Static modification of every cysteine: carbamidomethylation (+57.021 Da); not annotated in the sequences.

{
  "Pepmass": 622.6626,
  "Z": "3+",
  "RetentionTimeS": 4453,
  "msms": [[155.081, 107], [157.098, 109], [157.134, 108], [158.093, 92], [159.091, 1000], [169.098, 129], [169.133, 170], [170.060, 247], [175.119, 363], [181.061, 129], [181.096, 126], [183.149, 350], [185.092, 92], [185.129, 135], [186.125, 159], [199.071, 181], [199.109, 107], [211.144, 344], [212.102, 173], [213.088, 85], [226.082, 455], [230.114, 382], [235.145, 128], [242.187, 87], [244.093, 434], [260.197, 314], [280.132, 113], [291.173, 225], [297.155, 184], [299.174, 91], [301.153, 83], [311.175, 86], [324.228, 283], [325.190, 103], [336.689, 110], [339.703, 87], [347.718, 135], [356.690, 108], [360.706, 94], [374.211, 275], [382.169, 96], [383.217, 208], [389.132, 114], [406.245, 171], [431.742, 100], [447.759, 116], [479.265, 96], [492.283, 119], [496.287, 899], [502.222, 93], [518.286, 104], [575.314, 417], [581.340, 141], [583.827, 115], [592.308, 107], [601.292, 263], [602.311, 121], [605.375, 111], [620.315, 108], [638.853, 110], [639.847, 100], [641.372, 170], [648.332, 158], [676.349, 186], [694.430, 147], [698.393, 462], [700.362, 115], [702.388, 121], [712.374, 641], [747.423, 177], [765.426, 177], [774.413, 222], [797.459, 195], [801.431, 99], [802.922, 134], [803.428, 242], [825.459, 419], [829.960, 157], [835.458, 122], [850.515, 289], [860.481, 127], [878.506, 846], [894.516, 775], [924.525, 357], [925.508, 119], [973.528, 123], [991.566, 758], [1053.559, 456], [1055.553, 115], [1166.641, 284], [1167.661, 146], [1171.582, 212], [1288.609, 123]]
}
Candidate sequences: {"ENVGATQLEVIHGTIER": "99%"}
PTMs: none
Elemental formula: C79H132N24O28
Precursor mass error: +0.9 ppm
Protein: Cupin type-2 domain-containing protein (Rmet_4456, Q1LEV5)
Residues: 34-50
Order not shown by the fragments: E1-N2, V3-Q7, G13-E16
Peaks accounted for: y6+ = 712.374, y9+ = 1053.559, b2-H2O+ = 226.082, b2+ = 244.093, y7+ = 825.459, y5+ = 575.314, int(GAT) = 230.114, y1+ = 175.119, y8+ = 924.525, y10+ = 1166.641, y15-NH3++ = 803.428, int(GAT-H2O) = 212.102, y10++ = 583.827, y11-H2O++ = 638.853, y6++ = 356.690, b4-H2O+ = 382.169, y1-NH3+ = 158.093, int(ATQ) = 301.153

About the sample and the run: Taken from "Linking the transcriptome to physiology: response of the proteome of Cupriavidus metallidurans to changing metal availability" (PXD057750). Species sampled: Cupriavidus metallidurans CH34. Sample details: medium: Tris-buffered mineral salt medium with sodium gluconate. Enzyme used for proteolysis: trypsin. Acquisition details: instrument Orbitrap Exploris 480, fragmentation HCD.